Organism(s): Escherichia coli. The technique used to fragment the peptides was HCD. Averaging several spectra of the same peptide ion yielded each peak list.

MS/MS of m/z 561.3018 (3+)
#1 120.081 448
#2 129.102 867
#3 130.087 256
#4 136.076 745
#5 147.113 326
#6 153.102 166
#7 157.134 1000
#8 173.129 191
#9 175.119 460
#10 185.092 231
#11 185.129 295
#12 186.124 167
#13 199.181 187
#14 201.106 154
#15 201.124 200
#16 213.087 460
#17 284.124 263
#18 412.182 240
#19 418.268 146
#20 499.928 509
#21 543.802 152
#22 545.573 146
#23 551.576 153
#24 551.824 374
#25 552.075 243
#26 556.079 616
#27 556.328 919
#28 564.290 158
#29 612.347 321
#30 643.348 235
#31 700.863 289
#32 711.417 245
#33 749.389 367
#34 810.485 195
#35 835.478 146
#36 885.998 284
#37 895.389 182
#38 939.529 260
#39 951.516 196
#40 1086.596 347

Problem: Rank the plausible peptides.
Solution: ALPDAQFEVVH[Carbamidomethyl]SLAK
Probability: 99%
Also possible: nothing close

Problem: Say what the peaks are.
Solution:
147.113: y1
418.268: y4
612.347: y5
711.417: y6
810.485: y7
939.529: y8
1086.596: y9
543.802: y9^2
643.348: y11^2
700.863: y12^2
749.389: y13^2
499.928: y13^3
185.129: b2
129.102: y1-H2O
130.087: y1-NH3
201.124: y2-NH3
157.134: a2
284.124: internal PDA
412.182: internal PDAQ
120.081: imm(F)